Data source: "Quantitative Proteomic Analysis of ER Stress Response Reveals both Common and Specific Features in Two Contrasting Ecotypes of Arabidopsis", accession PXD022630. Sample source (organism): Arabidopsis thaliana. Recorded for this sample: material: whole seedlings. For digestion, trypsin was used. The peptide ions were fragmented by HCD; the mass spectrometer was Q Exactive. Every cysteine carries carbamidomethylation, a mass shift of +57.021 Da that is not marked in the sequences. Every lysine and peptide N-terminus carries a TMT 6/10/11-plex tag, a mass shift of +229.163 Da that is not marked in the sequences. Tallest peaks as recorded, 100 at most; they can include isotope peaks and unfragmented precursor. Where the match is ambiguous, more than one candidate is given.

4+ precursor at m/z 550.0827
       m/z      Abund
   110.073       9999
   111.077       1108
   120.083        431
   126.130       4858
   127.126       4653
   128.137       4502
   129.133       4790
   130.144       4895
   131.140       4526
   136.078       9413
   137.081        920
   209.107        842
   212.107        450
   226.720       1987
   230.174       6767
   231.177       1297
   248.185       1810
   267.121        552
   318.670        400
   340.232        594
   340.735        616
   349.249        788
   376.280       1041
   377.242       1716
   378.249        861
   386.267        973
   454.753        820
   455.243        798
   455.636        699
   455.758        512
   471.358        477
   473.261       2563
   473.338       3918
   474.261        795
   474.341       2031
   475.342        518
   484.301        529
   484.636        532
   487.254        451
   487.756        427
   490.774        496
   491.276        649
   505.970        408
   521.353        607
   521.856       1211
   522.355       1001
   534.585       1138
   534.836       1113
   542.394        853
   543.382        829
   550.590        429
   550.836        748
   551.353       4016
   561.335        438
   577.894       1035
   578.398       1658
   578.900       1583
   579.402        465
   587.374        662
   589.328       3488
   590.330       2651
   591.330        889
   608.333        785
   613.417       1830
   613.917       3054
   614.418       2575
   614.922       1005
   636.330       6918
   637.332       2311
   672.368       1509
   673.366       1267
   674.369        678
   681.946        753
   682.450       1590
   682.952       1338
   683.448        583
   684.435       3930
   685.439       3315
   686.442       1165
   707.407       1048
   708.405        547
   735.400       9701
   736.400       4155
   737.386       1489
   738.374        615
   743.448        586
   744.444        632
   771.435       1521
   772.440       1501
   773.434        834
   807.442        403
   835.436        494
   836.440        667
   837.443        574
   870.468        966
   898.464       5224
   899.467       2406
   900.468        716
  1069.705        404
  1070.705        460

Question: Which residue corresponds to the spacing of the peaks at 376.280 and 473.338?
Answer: With a residue mass of 97.053, proline (P) matches the gap of 97.058.

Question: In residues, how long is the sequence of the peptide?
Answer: Length: 13 residues.

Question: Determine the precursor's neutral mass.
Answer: The value is 2196.302 Da, the product of (m/z − 1.00728) and 4.

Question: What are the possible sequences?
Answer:
* FPDM[+15.9949]VHALKPNPK, 0.99

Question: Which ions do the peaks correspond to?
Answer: 110.073: imm H, 111.077: imm H M+1, 120.083: imm F, 126.130: reporter ion, 127.126: reporter ion, 128.137: reporter ion, 129.133: reporter ion, 130.144: reporter ion, 131.140: reporter ion, 230.174: tag ion, 231.177: tag ion M+1, 349.249: a1, 376.280: y1, 377.242: b1, 378.249: b1 M+1, 473.338: y2, 474.341: y2 M+1, 475.342: y2 M+2, 521.353: y5++, 542.394: internal ALK, 561.335: a3, 577.894: y6++, 589.328: b3, 590.330: b3 M+1, 591.330: b3 M+2, 613.417: y7++, 672.368: b4-CH4SO, 673.366: b4-CH4SO M+1, 674.369: b4-CH4SO M+2, 681.946: y8++, 682.450: internal LKPN, 683.448: internal LKPN M+1, 684.435: y4, 685.439: y4 M+1, 686.442: y4 M+2, 771.435: b5-CH4SO, 772.440: b5-CH4SO M+1, 773.434: b5-CH4SO M+2, 807.442: a5, 835.436: b5